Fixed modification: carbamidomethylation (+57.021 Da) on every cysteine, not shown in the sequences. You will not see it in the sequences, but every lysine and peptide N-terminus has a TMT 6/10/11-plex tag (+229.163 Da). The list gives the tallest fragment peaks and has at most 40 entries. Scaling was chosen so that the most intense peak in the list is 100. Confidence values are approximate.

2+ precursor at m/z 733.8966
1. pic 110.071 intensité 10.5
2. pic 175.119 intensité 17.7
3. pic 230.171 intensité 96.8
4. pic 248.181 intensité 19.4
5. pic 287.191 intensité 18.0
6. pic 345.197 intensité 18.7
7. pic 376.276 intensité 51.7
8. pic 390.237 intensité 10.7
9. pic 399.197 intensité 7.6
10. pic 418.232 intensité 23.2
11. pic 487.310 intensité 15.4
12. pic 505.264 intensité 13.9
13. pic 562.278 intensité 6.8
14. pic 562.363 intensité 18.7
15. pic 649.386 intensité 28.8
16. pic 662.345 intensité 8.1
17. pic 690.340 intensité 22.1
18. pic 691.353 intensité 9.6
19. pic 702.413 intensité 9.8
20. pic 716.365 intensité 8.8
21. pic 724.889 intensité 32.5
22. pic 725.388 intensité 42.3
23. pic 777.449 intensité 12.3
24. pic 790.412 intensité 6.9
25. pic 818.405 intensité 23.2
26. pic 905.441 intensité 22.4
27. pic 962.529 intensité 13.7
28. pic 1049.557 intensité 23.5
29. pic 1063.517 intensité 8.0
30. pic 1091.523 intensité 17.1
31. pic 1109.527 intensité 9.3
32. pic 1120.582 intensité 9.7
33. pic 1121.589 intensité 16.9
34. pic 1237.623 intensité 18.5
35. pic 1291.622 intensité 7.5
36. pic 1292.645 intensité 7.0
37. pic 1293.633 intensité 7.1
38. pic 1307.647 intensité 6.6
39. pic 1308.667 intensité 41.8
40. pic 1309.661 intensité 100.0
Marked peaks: y1 +K 376.276 | y2 +W 562.363 | y3 +S 649.386 | y4 +Q 777.449 | y6 +GQ 962.529 | y7 +S 1049.557 | b1 +G 287.191 | b2 +M 418.232 | b3 +S 505.264 | b4 +G 562.278 | b5 +Q 690.340 | b6 +Q 818.405 | b7 +S 905.441 | b8 +W 1091.523 | a2 390.237 | a5 662.345 | a6 790.412 | a8 1063.517 | p-H2O++ 724.889 | p-NH3++ 725.388 | whole tag 230.171
Proposed sequence: GMSGQQSWK (confident, 99%)
Theoretical neutral mass: 1465.7753 Da
Share of listed intensity explained: 59%
Bond coverage: 8 of 8
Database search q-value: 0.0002
From protein: Protein transport protein sec16 (Sec16a, A0A8I5ZTA3)
Position in protein: 778-786
Neutral mass: 1465.779 Da
Residues whose order the peaks leave open: none

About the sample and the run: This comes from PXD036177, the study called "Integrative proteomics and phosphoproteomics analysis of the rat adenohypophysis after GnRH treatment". Organism of origin: Rattus norvegicus. The sample: material: adenohypophysis; multiplexed conditions: negative control and GnRH (gonadorelin) treated. The sample was digested using trypsin. Instrument and fragmentation method: Q Exactive HF, HCD.